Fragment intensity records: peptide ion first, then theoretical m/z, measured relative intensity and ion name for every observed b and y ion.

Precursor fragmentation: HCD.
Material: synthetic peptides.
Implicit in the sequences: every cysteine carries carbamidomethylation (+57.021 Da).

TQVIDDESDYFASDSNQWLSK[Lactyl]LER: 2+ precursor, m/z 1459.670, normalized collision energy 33
175.119	283	y1+
230.114	999	b2+
304.162	99	y2+
329.182	745	b3+
417.246	171	y3+
442.266	90	b4+
617.362	142	y4+
672.320	80	b6+
704.394	525	y5+
817.478	243	y6+
1003.557	224	y7+
1131.616	116	y8+
1245.659	110	y9+
1332.691	263	y10+
1447.718	128	y11+
1534.750	369	y12+
1605.787	358	y13+
1752.855	212	y14+
1915.918	56	y15+

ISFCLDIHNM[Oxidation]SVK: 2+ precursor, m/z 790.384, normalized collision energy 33
147.113	756	y1+
201.123	743	b2+
594.292	529	y5+
731.350	999	y6+
844.435	425	y7+
959.461	722	y8+
1072.546	641	y9+

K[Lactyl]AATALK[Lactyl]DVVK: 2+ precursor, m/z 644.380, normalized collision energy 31
147.113	271	y1+
246.181	153	y2+
258.145	28	b5++
272.160	798	b2+
343.198	830	b3+
345.250	84	y3+
414.745	26	b7++
422.761	14	y7++
444.245	119	b4+
460.277	170	y4+
472.258	65	b8++
473.284	12	y8++
515.282	61	b5+
628.366	44	b6+
660.393	264	y5+
773.477	327	y6+
828.483	4	b7+
844.514	442	y7+
943.509	30	b8+
945.562	505	y8+
1016.599	999	y9+
1042.578	5	b9+
1087.636	385	y10+

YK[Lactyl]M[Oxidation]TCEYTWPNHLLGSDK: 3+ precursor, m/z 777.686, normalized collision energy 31
147.113	369	y1+
175.090	37	y3++
262.140	184	y2+
349.172	272	y3+
364.187	508	b2+
385.214	194	y7++
386.654	33	b5++
406.193	504	y4+
490.762	164	y9++
511.222	139	b3+
519.277	324	y5+
583.801	55	y10++
612.270	46	b4+
632.361	200	y6+
715.857	24	y12++
769.420	88	y7+
780.378	6	y13++
883.463	160	y8+
980.516	999	y9+
991.942	49	b15++
1035.458	38	b16++
1166.595	187	y10+
1267.643	152	y11+
1430.706	48	y12+

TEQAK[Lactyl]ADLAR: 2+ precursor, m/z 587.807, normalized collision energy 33
175.119	163	y1+
231.098	349	b2+
246.156	110	y2+
359.156	179	b3+
359.240	344	y3+
373.214	86	y6++
408.732	22	y7++
430.193	90	b4+
472.762	32	y8++
474.267	311	y4+
545.304	750	y5+
630.309	16	b5+
745.420	652	y6+
816.373	16	b7+
816.457	999	y7+
944.516	734	y8+
1073.559	31	y9+

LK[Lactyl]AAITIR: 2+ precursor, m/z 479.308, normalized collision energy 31
175.119	393	y1+
251.671	6	y4++
288.203	29	y2+
314.207	274	b2+
385.245	72	b3+
389.251	77	y3+
422.766	64	y7++
456.282	27	b4+
502.335	98	y4+
569.366	10	b5+
573.372	261	y5+
644.409	999	y6+
844.525	172	y7+

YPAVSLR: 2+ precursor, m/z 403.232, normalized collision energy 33
175.119	999	y1+
261.123	84	b2+
273.174	131	y5++
288.203	185	y2+
321.700	90	y6++
332.160	11	b3+
375.235	90	y3+
474.303	155	y4+
545.341	295	y5+
642.393	129	y6+

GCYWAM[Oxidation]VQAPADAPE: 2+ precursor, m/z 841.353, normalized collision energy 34
148.060	20	y1+
245.113	999	y2+
316.150	67	y3+
567.202	13	b4+
599.267	135	y6+
670.304	48	y7+